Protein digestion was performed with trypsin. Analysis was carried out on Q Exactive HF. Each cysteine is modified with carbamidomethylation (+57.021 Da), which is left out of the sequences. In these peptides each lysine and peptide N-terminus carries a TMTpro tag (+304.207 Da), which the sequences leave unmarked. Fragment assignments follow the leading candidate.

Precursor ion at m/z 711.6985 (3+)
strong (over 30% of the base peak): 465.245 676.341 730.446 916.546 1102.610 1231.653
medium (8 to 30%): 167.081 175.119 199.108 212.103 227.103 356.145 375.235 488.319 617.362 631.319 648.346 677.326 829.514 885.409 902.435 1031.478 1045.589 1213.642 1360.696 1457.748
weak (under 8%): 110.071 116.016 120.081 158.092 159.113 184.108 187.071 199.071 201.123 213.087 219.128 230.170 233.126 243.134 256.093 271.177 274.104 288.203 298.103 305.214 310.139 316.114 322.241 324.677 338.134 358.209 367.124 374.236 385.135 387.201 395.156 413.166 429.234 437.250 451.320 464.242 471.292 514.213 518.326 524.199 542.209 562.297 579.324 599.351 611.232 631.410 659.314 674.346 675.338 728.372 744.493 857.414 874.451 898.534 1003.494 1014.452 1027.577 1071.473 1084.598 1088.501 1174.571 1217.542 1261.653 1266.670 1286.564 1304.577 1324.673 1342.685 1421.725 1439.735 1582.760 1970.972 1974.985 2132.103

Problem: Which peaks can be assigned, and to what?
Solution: 175.119: y1 +R, 288.203: y2 +L, 375.235: y3 +S, 488.319: y4 +L, 617.362: y5 +E, 730.446: y6 +L, 829.514: y7 +V, 916.546: y8 +S, 1045.589: y9 +E, 1102.610: y10 +G, 1231.653: y11 +E, 1360.696: y12 +E, 1457.748: y13 +P, 465.245: b1 +C, 562.297: b2 +P, 676.341: b3 +N, 902.435: b5 +PE, 1031.478: b6 +E, 1088.501: b7 +G, 1217.542: b8 +E, 1304.577: b9 +S, 158.092: y1-NH3, 271.177: y2-NH3, 358.209: y3-NH3, 471.292: y4-NH3, 599.351: y5-H2O, 898.534: y8-H2O, 1027.577: y9-H2O, 1084.598: y10-H2O, 1213.642: y11-H2O, 1342.685: y12-H2O, 1439.735: y13-H2O, 659.314: b3-NH3, 885.409: b5-NH3, 1014.452: b6-NH3, 1071.473: b7-NH3, 1286.564: b9-H2O, 437.250: a1, 648.346: a3, 184.108: internal PN-CO, 187.071: internal EG, 199.108: internal PE-CO, 201.123: internal LS, 212.103: internal PN, 227.103: internal PE, 243.134: internal LE, 256.093: internal GES-H2O, 274.104: internal GES, 298.103: internal EEG-H2O, 316.114: internal EEG, 338.134: internal PEE-H2O, 356.145: internal PEE, 413.166: internal PEEG, 429.234: internal ESVL, 542.209: internal PEEGE, 305.214: intact tag

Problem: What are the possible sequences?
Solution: CPNPEEGESVLELSLR (99%)

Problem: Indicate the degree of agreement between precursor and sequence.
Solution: Calc. m/z 711.6988, error -0.4 ppm.